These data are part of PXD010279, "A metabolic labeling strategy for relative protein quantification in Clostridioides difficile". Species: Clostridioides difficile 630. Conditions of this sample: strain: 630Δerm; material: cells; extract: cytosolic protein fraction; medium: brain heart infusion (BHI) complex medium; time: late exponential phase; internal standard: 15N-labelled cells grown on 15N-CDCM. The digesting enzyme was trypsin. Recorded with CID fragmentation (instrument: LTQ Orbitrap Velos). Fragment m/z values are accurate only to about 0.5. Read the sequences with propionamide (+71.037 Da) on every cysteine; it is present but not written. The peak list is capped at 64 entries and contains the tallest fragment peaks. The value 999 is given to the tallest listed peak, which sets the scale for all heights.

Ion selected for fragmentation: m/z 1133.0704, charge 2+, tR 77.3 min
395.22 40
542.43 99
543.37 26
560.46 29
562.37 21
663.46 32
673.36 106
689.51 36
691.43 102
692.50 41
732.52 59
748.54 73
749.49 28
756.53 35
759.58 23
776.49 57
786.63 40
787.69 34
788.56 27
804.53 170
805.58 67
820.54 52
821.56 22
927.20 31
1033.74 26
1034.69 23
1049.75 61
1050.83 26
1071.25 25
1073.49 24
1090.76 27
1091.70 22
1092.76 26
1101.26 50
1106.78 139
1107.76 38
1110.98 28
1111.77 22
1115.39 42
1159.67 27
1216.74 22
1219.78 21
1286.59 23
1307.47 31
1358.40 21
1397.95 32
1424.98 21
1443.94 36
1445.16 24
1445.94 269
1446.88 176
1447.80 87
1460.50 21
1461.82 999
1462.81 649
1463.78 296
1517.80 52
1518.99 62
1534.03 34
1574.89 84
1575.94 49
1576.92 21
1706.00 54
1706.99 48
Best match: ELGLFMIPEEGPGFPM[Oxidation]FLPK
Confidence in the match: fairly confident
Modifications: oxidation on M16; Monoisotopic mass: 2264.1261 Da; Explained intensity: 64%; Source protein: Threonine--tRNA ligase (thrS, Q189B8); Residues: 249-268; Organism: Clostridioides difficile; Precursor neutral mass: 2264.126 Da; Order not fixed by the main ion series: E1-L4, P8-E10, P12-F14, P15-K20
What each peak is: 1461.82: y13, 1462.81: y13 13C, 804.53: b7, 1106.78: y10, 673.36: b6-H2O, 691.43: b6, 542.43: b5-H2O, 1574.89: y14, 748.54: y6, 805.58: b7 13C, 1518.99: b14 13C, 1049.75: y9, 776.49: a7, 1706.00: y15, 1517.80: b14, 1575.94: y14 13C, 1706.99: y15 13C, 692.50: b6 13C, 786.63: b7-H2O, 1107.76: y10 13C, 663.46: a6, 927.20: y16 2+, 560.46: b5, 749.49: y6 13C, 1159.67: b10, 1050.83: y9 13C, 1216.74: b11